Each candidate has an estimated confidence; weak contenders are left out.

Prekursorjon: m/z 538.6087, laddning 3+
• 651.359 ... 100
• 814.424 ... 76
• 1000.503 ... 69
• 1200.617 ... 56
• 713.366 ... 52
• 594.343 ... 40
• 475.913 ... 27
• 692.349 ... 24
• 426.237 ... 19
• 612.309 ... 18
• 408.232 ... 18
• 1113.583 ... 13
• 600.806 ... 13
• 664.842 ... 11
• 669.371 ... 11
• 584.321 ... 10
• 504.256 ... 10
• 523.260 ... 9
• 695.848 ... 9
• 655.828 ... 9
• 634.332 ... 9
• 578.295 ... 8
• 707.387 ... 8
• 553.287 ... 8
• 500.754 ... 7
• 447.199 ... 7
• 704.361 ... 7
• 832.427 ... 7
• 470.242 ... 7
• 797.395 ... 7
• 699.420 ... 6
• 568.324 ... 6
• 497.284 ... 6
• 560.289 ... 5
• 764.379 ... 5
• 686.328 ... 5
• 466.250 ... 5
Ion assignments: nothing assigned
Possible sequences: no peptide assigned

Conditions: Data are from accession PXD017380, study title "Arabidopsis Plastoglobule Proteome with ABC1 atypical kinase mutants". Sample: Arabidopsis thaliana. Sample conditions: strain: Col-0; time: 2.5 weeks growth; medium: soil, 16 hour photoperiod. Enzymatic digestion was performed using trypsin. Mass spectrometer: Q Exactive.